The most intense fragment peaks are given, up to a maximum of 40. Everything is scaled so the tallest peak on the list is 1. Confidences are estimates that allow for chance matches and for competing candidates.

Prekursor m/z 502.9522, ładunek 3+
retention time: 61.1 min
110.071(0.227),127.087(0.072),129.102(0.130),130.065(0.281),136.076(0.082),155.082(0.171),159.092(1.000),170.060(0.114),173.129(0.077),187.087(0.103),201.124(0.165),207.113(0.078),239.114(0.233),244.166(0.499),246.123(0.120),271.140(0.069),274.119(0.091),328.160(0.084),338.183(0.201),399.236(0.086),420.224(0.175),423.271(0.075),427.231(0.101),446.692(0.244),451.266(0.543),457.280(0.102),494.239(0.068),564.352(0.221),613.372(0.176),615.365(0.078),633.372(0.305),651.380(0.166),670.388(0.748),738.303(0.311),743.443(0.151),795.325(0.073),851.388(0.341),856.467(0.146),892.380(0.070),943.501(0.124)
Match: HTVIISWGGVNVPK
Confidence: 0.99
Mass error: -0.4 ppm
Matched intensity: 70%
Bond coverage: 9 of 13
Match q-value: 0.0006
Source protein: Filamin-C (Flnc, D3ZHA0)
Residues: 739-752
Organism: Rattus norvegicus
Order not shown by the fragments: H1-T2, G9-V10, N11-V12, P13-K14
Ion assignments: [(110.071, "imm. H"), (129.102, "y1-H2O+"), (159.092, "imm. W"), (173.129, "internal-TV-CO"), (201.124, "internal-TV"), (239.114, "b2+"), (244.166, "y2+"), (246.123, "internal-SW-CO"), (271.140, "internal-GVN"), (274.119, "internal-SW"), (328.160, "internal-GGVN"), (338.183, "b3+"), (420.224, "y8-NH3++"), (423.271, "a4+"), (451.266, "b4+"), (457.280, "y4+"), (564.352, "b5+"), (613.372, "y6+"), (633.372, "b6-H2O+"), (651.380, "b6+"), (670.388, "y7+"), (856.467, "y8+"), (943.501, "y9+")]

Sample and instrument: Biological source: Rattus norvegicus. The study profiles the proteins in two decellularized rat-derived scaffolds to judge their capacity to induce vascular regeneration as vascular grafts. It compares a decellularized polycaprolactone fiber skeleton reinforced biotube with decellularized thoracic artery using label-free proteomics. Sample details: material: decellularized polycaprolactone fiber reinforced biotube. The proteins had been digested by trypsin. Acquisition: HCD on Orbitrap Fusion.